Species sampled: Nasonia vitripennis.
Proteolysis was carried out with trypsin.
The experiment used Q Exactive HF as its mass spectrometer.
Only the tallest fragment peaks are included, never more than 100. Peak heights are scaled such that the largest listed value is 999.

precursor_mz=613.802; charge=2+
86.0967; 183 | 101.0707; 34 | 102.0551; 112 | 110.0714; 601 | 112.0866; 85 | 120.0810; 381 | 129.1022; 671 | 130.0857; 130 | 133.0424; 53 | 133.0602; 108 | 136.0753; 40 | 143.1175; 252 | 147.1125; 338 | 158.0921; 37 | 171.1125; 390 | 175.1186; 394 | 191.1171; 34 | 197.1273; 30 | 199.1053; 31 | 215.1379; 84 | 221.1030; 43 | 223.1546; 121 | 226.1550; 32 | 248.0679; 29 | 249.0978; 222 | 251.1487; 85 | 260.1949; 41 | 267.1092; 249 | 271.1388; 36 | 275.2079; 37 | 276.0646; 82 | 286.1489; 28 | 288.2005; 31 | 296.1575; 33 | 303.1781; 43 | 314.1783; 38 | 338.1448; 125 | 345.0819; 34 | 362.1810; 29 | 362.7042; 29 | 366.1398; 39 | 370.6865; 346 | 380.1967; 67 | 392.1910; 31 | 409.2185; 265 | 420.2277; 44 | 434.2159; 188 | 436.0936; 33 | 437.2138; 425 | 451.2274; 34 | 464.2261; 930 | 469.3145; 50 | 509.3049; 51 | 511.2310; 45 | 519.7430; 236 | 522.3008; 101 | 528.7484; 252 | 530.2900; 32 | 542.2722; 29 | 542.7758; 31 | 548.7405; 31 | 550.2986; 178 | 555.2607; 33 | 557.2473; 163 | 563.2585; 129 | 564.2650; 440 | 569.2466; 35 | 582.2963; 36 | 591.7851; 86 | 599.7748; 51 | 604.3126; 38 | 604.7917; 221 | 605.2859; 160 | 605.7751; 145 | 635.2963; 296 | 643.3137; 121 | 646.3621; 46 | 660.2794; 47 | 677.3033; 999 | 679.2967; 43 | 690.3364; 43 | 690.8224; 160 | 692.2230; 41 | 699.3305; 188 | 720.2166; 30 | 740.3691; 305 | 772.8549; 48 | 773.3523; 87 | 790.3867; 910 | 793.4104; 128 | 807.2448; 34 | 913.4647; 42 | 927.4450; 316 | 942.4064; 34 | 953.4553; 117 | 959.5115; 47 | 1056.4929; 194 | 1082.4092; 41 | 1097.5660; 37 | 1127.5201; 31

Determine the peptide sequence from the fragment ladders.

In neutral form, the 2+ precursor at m/z 613.802 has a mass of 1225.589 Da.

From the C-terminus, the y series, with water plus one proton (19.018) as its origin:
y1 175.1186: +156.1008 = R
y2 303.1781: +128.0595 = Q
y3 434.2159: +131.0378 = M
y4 563.2585: +129.0426 = E
y5 677.3033: +114.0448 = N
y6 790.3867: +113.0834 = L/I
y7 927.4450: +137.0583 = H
y8 1056.4929: +129.0479 = E
y9 1127.5201: +71.0272 = A
Step from the last y ion to MH+: 99.08 = V

From the N-terminus, the b series, with one proton (1.007) as its origin:
b2 171.1125: +170.1052 = possibly A + V, or G + L/I
b4 437.2138: +266.1013 = possibly E + H
b5 550.2986: +113.0848 = L/I

The matched peptide reads VAEHINEMQR and has a calculated mass of 1225.587 Da. Caveat: nothing in these steps tells L from I.

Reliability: 99%
Fragment matches:
86.0967: L/I immonium
101.0707: Q immonium
102.0551: E immonium
110.0714: H immonium
112.0866: R-17 immonium
143.1175: a2
158.0921: y1-17
171.1125: b2
175.1186: y1
223.1546: internal-HI-28
249.0978: internal-EH-18
251.1487: internal-HI
267.1092: internal-EH
286.1489: y2-17
303.1781: y2
338.1448: internal-AEH
409.2185: a4
434.2159: y3
437.2138: b4
451.2274: internal-AEHI
464.2261: y7^2
519.7430: y8-18^2
522.3008: a5
528.7484: y8^2
550.2986: b5
555.2607: y9-18^2
563.2585: y4
564.2650: y9^2
604.7917: prec-18^2
605.2859: prec-17^2
660.2794: y5-17
677.3033: y5
773.3523: y6-17
790.3867: y6
927.4450: y7
1056.4929: y8
1127.5201: y9
Likely interfering peptide: DC(+57.02)C(+57.02)FHSFKK, charge 2, m/z 614.77; its peaks: y1 147.1125, y2 275.2079, b2 276.0646, b3 436.0936, y4 509.3049, y5 646.3621, b5 720.2166, b8 1082.4092